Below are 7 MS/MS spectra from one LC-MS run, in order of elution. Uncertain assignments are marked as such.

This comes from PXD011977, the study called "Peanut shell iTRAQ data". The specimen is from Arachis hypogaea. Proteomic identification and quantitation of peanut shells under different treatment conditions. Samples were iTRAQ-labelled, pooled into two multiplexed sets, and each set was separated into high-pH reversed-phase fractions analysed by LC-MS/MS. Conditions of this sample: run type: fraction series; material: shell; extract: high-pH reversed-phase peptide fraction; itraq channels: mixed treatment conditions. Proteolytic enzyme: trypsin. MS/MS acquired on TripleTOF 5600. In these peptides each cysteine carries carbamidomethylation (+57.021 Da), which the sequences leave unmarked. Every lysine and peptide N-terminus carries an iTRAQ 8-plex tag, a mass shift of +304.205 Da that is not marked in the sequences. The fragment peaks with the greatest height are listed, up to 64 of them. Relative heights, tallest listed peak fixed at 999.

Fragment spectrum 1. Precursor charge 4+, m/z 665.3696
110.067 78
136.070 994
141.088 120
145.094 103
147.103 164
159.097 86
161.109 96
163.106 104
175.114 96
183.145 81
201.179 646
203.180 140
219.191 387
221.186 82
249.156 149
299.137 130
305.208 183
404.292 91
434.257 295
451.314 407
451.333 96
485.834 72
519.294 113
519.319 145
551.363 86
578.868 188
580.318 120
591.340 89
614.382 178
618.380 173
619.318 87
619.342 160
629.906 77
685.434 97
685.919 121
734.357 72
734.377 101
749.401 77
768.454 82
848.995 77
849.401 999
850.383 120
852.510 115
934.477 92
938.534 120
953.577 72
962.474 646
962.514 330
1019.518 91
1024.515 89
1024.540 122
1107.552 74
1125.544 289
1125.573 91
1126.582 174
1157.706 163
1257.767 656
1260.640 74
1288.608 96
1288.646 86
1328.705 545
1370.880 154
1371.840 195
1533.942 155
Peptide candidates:
1. EGQN(+0.98)DIYYITGESKK - firm
Fragment assignments: y1 +K (451.314) | y3^2 +SK (485.834) | y5^2 +GE (578.868) | y6 +T (1257.767) | y7 +I (1370.880) | y7^2 (685.919) | y8 +Y (1533.942) | y9^2 +Y (848.995) | b1 +E (434.257) | b3 +GQ (619.342) | b4 +N(+0.98) (734.357) | b5 +D (849.401) | b6 +I (962.474) | b7 +Y (1125.544) | b8 +Y (1288.608) | b7-H2O (1107.552) | a3 (591.340)

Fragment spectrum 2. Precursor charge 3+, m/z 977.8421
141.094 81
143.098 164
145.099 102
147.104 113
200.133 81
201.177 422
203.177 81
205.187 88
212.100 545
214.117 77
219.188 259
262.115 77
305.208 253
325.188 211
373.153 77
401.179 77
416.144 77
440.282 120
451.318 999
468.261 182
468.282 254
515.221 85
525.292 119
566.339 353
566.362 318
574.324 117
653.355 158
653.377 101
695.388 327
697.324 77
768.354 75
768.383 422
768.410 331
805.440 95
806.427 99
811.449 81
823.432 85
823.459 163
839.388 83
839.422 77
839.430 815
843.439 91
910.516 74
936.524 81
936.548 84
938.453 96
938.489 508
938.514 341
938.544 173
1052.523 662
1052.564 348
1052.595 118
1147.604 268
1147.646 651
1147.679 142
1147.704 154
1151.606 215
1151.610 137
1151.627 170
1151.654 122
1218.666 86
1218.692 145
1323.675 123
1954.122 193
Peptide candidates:
1. YGQDAVNVGDEGGFAPNIQEN(+0.98)K - firm
Fragment assignments: y1 +K (451.318) | y2 +N(+0.98) (566.339) | y3 +E (695.388) | y4 +Q (823.459) | y5 +I (936.524) | y7 +PN (1147.646) | y7^2 (574.324) | y8 +A (1218.666) | b1 +Y (468.282) | b2 +G (525.292) | b3 +Q (653.355) | b4 +D (768.383) | b5 +A (839.422) | b6 +V (938.489) | b7 +N (1052.523) | b8 +V (1151.606) | y4-H2O (805.440) | y4-NH3 (806.427) | a1 (440.282) | internal-VN (214.117) | internal-PNI (325.188)

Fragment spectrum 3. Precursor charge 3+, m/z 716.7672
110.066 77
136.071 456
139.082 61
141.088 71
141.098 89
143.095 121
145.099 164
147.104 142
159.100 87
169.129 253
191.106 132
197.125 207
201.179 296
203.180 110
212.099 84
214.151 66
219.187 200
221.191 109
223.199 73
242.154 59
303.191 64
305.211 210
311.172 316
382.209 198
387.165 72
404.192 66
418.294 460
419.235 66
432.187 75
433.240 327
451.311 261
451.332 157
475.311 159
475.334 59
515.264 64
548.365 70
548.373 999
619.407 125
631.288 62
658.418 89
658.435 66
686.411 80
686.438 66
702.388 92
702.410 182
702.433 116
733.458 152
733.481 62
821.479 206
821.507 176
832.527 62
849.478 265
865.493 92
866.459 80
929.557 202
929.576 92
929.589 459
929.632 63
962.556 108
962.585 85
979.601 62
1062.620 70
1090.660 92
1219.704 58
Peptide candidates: unidentified

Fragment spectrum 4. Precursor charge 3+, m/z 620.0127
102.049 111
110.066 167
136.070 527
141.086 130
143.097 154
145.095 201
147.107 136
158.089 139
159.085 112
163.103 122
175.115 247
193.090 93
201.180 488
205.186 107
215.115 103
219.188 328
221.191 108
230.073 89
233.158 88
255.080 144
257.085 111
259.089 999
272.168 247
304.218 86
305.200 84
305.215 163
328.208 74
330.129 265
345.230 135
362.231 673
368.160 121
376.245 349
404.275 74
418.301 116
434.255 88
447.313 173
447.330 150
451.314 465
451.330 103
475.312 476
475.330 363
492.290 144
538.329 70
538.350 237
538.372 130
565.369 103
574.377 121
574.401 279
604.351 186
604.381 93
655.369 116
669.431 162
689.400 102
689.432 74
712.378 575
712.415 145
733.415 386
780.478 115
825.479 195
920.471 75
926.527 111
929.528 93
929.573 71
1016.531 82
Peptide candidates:
1. GIVN(+0.98)NETLGYFIGR - fair
2. GIVNN(+0.98)ETLGYFIGR - speculative
3. GIVNNETLGYFIGR at M+1 - speculative
Fragment assignments, taking the likeliest candidate: y1 +R (175.115) | y3 +IG (345.230) | y4 +F (492.290) | y5 +Y (655.369) | y6 +G (712.378) | y8 +TL (926.527) | b1 +G (362.231) | b2 +I (475.312) | b3 +V (574.377) | b4 +N(+0.98) (689.400) | y1-NH3 (158.089) | y2-NH3 (215.115) | b7-NH3 (1016.531) | a2 (447.330) | internal-GYF (368.160)

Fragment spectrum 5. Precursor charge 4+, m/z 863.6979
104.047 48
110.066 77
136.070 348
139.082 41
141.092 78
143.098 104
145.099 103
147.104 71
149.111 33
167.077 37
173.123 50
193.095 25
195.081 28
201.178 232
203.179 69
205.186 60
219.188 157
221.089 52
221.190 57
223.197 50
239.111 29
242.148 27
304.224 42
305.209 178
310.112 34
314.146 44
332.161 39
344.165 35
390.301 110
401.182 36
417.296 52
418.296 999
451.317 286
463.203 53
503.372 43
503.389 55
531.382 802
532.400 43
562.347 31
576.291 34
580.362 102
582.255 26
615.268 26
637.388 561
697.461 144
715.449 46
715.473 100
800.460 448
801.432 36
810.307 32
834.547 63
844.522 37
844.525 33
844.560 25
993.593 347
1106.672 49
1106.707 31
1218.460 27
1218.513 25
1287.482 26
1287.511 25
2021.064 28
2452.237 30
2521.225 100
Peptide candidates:
1. IIPSFMIQGGDFTHGN(+0.98)GMGGESIYGEK - fair
2. IIPSFMIQGGDFTHGNGMGGESIYGEK at M+1 - speculative
Protein: Peptidyl-prolyl cis-trans isomerase (Ahy_A01g004413, A0A445EW07)
Fragment assignments, taking the likeliest candidate: y1 +K (451.317) | y2 +E (580.362) | y3 +G (637.388) | y4 +Y (800.460) | b1 +I (418.296) | b2 +I (531.382) | b4 +PS (715.473) | b6 +FM (993.593) | b7 +I (1106.672) | b16 (2021.064) | y2-H2O (562.347) | b4-H2O (697.461) | b5-H2O (844.522) | b22-H2O (2521.225) | a1 (390.301) | a2 (503.389) | internal-PSF (332.161) | internal-PSFM (463.203) | internal-PSFMI (576.291)

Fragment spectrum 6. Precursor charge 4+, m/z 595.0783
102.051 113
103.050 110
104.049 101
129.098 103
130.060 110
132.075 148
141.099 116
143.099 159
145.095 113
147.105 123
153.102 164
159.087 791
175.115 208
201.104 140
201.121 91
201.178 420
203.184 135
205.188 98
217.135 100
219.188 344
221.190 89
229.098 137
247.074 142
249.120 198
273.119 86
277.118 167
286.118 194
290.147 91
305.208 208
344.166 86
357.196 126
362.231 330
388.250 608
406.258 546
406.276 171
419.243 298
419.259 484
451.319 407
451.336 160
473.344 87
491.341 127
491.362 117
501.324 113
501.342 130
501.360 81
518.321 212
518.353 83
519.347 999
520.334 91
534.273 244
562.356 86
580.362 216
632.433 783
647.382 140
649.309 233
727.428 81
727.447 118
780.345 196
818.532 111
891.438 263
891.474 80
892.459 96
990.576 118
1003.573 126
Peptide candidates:
1. TIIWN(+0.98)GPMGVFEFEK - good
2. TIIWNGPMGVFEFEK at M+1 - speculative
A deamidated peptide is hard to tell from a heavier isotope of the unmodified one.
Fragment assignments, taking the likeliest candidate: y1 +K (451.319) | y2 +E (580.362) | y3 +F (727.428) | b1 +T (406.258) | b2 +I (519.347) | b3 +I (632.433) | b6 +WN(+0.98)G (990.576) | y2-H2O (562.356) | b2-H2O (501.342) | a2 (491.341)

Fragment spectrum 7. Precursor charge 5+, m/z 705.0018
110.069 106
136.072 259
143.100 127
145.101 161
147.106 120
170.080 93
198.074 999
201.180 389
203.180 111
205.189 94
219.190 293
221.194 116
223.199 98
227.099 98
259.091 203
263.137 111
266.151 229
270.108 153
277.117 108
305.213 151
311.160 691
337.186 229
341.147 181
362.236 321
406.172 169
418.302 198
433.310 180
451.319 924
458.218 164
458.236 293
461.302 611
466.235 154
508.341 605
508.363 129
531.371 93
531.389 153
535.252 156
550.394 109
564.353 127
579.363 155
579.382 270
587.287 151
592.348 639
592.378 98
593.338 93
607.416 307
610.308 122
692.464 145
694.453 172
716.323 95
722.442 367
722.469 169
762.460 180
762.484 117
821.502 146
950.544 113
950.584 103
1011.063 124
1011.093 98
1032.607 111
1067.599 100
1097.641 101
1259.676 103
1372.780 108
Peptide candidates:
1. GVMLGPDQPVILHMLDIPPAAESLN(+0.98)GVK - good
Protein: Malate dehydrogenase (Ahy_A09g043415, A0A445BI82)
Fragment assignments: y1 +K (451.319) | y2 +V (550.394) | y3 +G (607.416) | y4 +N(+0.98) (722.442) | b1 +G (362.236) | b2 +V (461.302) | b3 +M (592.348) | b5 +LG (762.460) | b16^2 (1011.063) | b17^2 +I (1067.599) | a2 (433.310) | a3 (564.353) | internal-PPA (266.151) | internal-PDQ (341.147) | internal-PPAAE (466.235) | immonium H (110.069) | cleaved tag (305.213)